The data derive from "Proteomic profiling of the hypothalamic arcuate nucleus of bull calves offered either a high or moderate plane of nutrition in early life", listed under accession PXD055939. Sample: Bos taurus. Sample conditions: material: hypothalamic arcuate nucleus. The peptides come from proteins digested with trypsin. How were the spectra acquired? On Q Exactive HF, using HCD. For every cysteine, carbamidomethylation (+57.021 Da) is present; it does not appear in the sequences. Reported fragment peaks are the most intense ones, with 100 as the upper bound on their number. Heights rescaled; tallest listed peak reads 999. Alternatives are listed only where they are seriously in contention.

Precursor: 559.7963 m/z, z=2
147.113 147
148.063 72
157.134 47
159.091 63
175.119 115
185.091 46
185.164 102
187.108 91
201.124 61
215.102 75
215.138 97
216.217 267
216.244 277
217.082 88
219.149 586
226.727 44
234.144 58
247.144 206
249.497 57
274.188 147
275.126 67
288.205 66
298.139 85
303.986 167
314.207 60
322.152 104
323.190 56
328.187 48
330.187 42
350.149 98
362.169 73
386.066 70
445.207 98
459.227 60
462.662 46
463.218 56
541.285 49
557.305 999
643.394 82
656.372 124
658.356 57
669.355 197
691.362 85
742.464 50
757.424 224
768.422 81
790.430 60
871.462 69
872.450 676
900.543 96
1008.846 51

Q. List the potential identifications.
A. FVN[+0.9840]TVPGEVR (99%)

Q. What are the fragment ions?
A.
y(1)+	175.119
y(2)+	274.188
y(5)+	557.305
y(6)+	656.372
y(7)+	757.424
y(8)+	872.450
b(2)+	247.144
b(3)+	362.169
b(4)+	463.218
b(4)-H2O+	445.207
a(2)+	219.149
internal-VN[+0.9840]-CO	187.108
internal-TV	201.124
internal-VN[+0.9840]	215.102
internal-N[+0.9840]T	217.082

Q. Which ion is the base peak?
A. m/z 557.305 = y(5)+; the last 5 residues (PGEVR), charge 1+.